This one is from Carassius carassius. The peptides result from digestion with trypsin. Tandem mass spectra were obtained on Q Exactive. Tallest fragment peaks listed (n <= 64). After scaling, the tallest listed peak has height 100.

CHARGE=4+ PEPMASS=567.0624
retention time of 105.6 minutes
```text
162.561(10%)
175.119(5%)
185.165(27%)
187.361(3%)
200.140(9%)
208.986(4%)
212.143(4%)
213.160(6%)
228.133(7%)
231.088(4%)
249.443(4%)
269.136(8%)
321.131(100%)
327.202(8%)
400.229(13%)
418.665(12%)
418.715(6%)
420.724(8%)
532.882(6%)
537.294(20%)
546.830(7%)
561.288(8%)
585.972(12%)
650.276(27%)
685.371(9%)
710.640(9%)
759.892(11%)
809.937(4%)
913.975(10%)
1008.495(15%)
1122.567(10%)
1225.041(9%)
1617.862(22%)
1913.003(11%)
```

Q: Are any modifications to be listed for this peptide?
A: None.

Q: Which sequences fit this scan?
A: {"VLNIAHVLFHLDQVEHPQR": "confident, 99%"}

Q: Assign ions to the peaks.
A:
y(1) 175.119
y(3) 400.229
y(4) 537.294
y(8) 1008.495
y(9) 2+ 561.288
y(12) 2+ 759.892
y(13) 1617.862
b(2) 213.160
b(3) 327.202
a(2) 185.165